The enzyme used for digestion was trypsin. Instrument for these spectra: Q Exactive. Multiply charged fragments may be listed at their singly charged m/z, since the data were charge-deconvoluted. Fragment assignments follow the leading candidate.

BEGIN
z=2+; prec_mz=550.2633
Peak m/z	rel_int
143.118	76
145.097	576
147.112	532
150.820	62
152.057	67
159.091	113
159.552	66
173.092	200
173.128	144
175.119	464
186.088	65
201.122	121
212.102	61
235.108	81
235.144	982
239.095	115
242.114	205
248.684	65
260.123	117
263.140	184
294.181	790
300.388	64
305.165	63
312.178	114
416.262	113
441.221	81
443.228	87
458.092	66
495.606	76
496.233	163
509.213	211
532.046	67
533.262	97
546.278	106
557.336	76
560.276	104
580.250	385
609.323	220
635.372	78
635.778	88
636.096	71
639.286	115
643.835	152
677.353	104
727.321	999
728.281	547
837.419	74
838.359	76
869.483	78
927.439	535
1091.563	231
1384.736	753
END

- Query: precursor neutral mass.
  (m/z − 1.00728) × 2 = 1098.512 Da.

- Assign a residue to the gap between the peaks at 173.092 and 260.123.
  Subtraction gives 87.031, which matches the residue mass of serine (S) (87.032).

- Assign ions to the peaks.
  y1: 175.119
y4: 509.213
y5: 580.250
y6: 727.321
y8: 927.439
b2: 173.092
b3: 260.123
b3-H2O: 242.114
a2: 145.097

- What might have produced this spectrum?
  1. TASLFASSC[Carbamidomethyl]R (prob. 0.99)

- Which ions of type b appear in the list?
  b2 and b3.

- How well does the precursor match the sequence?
  Calculated m/z 550.2637 implies an error of -0.7 ppm.

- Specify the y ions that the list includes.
  y1, y4, y5, y6 and y8.